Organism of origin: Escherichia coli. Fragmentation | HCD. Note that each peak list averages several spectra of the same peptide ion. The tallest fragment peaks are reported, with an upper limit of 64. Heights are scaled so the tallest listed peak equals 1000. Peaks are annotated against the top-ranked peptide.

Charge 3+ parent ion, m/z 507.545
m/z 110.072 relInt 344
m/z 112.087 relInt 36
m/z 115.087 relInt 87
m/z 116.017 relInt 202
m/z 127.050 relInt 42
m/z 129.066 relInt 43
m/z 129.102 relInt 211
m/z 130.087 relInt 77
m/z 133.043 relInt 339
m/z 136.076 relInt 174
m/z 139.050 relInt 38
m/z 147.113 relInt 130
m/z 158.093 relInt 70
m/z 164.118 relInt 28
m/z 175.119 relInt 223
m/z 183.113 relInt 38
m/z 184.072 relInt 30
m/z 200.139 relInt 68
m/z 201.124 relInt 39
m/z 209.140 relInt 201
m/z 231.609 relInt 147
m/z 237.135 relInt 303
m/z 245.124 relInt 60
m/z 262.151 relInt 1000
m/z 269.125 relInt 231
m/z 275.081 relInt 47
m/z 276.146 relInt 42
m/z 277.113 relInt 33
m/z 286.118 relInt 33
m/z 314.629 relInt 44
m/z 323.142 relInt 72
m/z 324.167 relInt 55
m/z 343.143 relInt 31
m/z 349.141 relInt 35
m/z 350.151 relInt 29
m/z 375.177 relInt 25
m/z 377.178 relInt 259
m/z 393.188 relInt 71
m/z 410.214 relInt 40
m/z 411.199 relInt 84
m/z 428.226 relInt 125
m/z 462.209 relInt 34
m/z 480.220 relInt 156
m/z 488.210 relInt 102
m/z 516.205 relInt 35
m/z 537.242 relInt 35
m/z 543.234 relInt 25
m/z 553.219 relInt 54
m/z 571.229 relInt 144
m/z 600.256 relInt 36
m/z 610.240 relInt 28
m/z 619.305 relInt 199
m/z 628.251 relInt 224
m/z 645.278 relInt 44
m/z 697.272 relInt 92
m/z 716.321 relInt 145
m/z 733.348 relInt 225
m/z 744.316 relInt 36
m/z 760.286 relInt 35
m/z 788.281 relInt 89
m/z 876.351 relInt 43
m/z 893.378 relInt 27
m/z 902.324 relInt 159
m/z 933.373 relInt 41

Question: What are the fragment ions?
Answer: 175.12 [y1]; 262.15 [y2]; 377.18 [y3]; 619.31 [y5]; 733.35 [y6]; 893.38 [y7]; 237.14 [b2]; 324.17 [b3]; 411.20 [b4]; 571.23 [b5]; 286.12 [b5++]; 628.25 [b6]; 314.63 [b6++]; 788.28 [b7]; 902.32 [b8]; 158.09 [y1-NH3]; 245.12 [y2-NH3]; 488.21 [y4-H2O]; 716.32 [y6-NH3]; 876.35 [y7-NH3]; 933.37 [y8-NH3]; 393.19 [b4-H2O]; 553.22 [b5-H2O]; 277.11 [b5-H2O++]; 610.24 [b6-H2O]; 209.14 [a2]; 543.23 [a5]; 600.26 [a6]; 760.29 [a7]; 275.08 [C(cam)N internal]; 110.07 [H immonium]; 112.09 [R-NH3 immonium]; 133.04 [C(cam) immonium]

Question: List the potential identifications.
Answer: HVSSC(cam)GC(cam)NIEDSR
P(correct): 0.99

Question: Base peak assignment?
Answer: m/z 262.151 is assigned as y2, that is, the last 2 residues (SR), charge 1+.

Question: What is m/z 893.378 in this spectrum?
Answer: m/z 893.378 corresponds to y7, i.e. the last 7 residues (CNIEDSR), charge 1+.

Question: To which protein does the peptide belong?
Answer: Glycine cleavage system transcriptional repressor (gcvR, P0A9I3), residues 28 to 40.

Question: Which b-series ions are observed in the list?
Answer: b2, b3, b4, b5, b6, b7 and b8.